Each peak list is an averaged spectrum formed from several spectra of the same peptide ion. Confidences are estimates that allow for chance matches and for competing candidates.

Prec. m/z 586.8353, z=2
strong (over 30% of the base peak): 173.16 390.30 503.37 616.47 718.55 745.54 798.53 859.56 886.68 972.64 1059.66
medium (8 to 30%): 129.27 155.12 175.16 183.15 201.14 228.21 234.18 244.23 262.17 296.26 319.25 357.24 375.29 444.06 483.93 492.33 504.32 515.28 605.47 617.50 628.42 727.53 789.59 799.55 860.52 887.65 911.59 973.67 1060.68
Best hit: ISLNELLAGSR
How sure: very strong
Lower-ranked matches: none in contention
Share of listed intensity explained: 64%
Interpreted peaks: a2 (173.16), y1 (175.16), b2-H2O (183.15), b2 (201.14), y2-H2O (244.23), y2 (262.17), b3-H2O (296.26), y3 (319.25), y4 (390.30), y5 (503.37), y5 13C (504.32), y6 (616.47), y6 13C (617.50), y7-H2O (727.53), y7 (745.54), y8 (859.56), y8 13C (860.52), b9 (911.59), y9 (972.64), y9 13C (973.67), y10 (1059.66), y10 13C (1060.68)

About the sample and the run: This one is from Zea mays. Precursor fragmentation: HCD. The fragment scans are low resolution (about ±0.5 m/z).